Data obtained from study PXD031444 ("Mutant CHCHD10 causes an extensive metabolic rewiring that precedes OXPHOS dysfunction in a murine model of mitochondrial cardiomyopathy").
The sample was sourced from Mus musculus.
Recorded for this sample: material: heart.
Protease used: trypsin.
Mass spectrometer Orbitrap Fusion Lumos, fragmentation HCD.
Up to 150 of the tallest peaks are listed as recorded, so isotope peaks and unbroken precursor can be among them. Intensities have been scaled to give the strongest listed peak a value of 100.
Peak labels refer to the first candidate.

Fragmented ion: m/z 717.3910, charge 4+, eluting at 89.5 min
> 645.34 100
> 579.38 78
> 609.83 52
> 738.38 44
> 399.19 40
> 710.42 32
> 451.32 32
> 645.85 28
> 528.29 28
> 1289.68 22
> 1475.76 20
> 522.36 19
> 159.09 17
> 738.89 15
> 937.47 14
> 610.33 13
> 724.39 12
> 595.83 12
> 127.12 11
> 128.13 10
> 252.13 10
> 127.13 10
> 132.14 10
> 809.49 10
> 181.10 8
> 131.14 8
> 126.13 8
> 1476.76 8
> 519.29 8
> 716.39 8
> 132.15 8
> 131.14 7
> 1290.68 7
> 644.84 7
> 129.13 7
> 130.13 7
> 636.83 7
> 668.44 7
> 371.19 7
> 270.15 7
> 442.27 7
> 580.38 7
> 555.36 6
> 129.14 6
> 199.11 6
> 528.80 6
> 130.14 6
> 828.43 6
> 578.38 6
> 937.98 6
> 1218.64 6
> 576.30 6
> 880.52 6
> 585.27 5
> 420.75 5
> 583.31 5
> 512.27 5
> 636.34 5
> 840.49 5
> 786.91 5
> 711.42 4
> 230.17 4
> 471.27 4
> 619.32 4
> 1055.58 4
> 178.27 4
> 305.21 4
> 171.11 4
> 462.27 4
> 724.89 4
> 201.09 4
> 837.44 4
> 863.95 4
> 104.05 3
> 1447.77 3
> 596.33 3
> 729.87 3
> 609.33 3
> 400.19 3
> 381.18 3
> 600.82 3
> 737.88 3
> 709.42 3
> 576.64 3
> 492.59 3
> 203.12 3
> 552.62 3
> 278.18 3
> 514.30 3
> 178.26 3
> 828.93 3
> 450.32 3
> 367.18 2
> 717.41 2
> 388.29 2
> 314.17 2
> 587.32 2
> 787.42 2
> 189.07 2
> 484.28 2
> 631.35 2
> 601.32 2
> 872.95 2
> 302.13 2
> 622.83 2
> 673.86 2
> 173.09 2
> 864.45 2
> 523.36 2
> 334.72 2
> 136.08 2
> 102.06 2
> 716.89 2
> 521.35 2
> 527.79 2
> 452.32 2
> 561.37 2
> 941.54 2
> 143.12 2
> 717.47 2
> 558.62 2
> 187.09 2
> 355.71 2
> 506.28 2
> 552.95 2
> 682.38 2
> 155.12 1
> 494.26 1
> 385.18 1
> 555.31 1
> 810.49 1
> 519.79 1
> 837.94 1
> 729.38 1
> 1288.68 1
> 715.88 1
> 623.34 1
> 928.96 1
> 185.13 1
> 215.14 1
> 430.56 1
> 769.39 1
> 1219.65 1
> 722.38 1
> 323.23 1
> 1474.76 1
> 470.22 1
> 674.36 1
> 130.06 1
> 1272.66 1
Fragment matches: 451.32 = y1 +K[TMTpro], 522.36 = y2 +A, 579.38 = y3 +G, 710.42 = y4 +M, 355.71 = y4 2+, 809.49 = y5 +V, 880.52 = y6 +A, 442.27 = b1 +[TMTpro]-H, 555.36 = b2 +L, 278.18 = b2 2+, 668.44 = b3 +L, 334.72 = b3 2+, 840.49 = b5 +GD, 420.75 = b5 2+, 941.54 = b6 +T, 471.27 = b6 2+, 1055.58 = b7 +N, 528.29 = b7 2+, 1218.64 = b8 +Y, 609.83 = b8 2+, 1289.68 = b9 +A, 645.34 = b9 2+, 1475.76 = b10 +W, 738.38 = b10 2+, 786.91 = b11 2+ +P, 837.44 = b12 2+ +T, 872.95 = b13 2+ +A, 937.47 = b14 2+ +E, 561.37 = y3-H2O, 462.27 = b6-H2O 2+, 519.29 = b7-H2O 2+, 600.82 = b8-H2O 2+, 1272.66 = b9-NH3, 636.34 = b9-H2O 2+, 636.83 = b9-NH3 2+, 729.38 = b10-H2O 2+, 729.87 = b10-NH3 2+, 828.43 = b12-H2O 2+, 863.95 = b13-H2O 2+, 928.96 = b14-NH3 2+, 1447.77 = a10, 143.12 = int. LG-CO, 171.11 = int. LG, 173.09 = int. TA, 181.10 = int. PT-H2O, 185.13 = int. IA, 189.07 = int. MG, 199.11 = int. PT, 201.09 = int. AE, 252.13 = int. PTA-H2O, 270.15 = int. PTA, 302.13 = int. TAE, 314.17 = int. AEI, 399.19 = int. PTAE, 512.27 = int. PTAEI, 583.31 = int. PTAEIA, 102.06 = imm E, 104.05 = imm M, 136.08 = imm Y, 159.09 = imm W, 305.21 = tag ion, 126.13 = reporter, 127.12 = reporter, 127.13 = reporter, 128.13 = reporter, 129.13 = reporter, 129.14 = reporter, 130.13 = reporter, 130.14 = reporter, 131.14 = reporter, 131.14 = reporter, 132.14 = reporter, 132.15 = reporter, 400.19 = int. PTAE isotope, 452.32 = y1 isotope, 523.36 = y2 isotope, 528.80 = b7 2+ isotope, 580.38 = y3 isotope, 601.32 = b8-H2O 2+ isotope, 610.33 = b8 2+ isotope, 645.85 = b9 2+ isotope, 711.42 = y4 isotope, 738.89 = b10 2+ isotope, 787.42 = b11 2+ isotope, 810.49 = y5 isotope, 828.93 = b12-H2O 2+ isotope, 837.94 = b12 2+ isotope, 864.45 = b13-H2O 2+ isotope, 937.98 = b14 2+ isotope, 1219.65 = b8 isotope, 1290.68 = b9 isotope, 1476.76 = b10 isotope
Potential peptides:
  [TMTpro]-HLLGDTNYAWPTAEIAVMGAK[TMTpro]: 99%
Calculated mass: 2865.5344 Da
Precursor mass error: +0.2 ppm
Bonds covered: 19 of 20
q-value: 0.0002
Organism: Mus musculus